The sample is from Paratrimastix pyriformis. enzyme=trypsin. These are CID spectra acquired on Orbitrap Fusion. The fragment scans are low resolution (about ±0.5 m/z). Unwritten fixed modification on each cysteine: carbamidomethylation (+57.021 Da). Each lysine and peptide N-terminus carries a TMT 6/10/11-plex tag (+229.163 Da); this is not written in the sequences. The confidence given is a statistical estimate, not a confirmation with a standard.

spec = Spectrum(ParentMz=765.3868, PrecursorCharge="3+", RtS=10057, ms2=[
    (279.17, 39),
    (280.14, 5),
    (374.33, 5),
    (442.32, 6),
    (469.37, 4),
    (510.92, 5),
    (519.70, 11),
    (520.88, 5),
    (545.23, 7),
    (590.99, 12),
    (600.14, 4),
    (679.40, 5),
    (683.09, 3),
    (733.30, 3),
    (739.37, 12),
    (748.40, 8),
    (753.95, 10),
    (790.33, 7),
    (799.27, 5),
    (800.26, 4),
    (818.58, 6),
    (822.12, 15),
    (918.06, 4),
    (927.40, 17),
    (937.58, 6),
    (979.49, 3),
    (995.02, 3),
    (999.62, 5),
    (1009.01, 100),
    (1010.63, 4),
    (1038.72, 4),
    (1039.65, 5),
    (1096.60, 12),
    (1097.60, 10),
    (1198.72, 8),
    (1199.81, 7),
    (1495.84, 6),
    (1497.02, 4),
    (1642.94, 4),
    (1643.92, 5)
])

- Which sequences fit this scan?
  LVYQGFTCPSIM[Oxidation]PLYPY
Probability correct: 99%

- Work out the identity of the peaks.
  * 279.17 = y2
* 469.37 = b6++
* 519.70 = b7++
* 590.99 = b8-H2O++
* 600.14 = b8++
* 683.09 = b10-H2O++
* 739.37 = b11-H2O++
* 748.40 = b11++
* 799.27 = y6
* 822.12 = b12++
* 927.40 = b14++
* 937.58 = b6
* 1009.01 = b15++
* 1010.63 = a7
* 1038.72 = b7
* 1096.60 = y9
* 1097.60 = y9 iso1
* 1198.72 = b8
* 1199.81 = b8 iso1
* 1495.84 = b11
* 1497.02 = b11 iso1
* 1642.94 = b12
* 1643.92 = b12 iso1

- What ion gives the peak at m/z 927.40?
  mz=927.40; ion=b14++; description=the first 14 residues (LVYQGFTCPSIMPL), charge 2+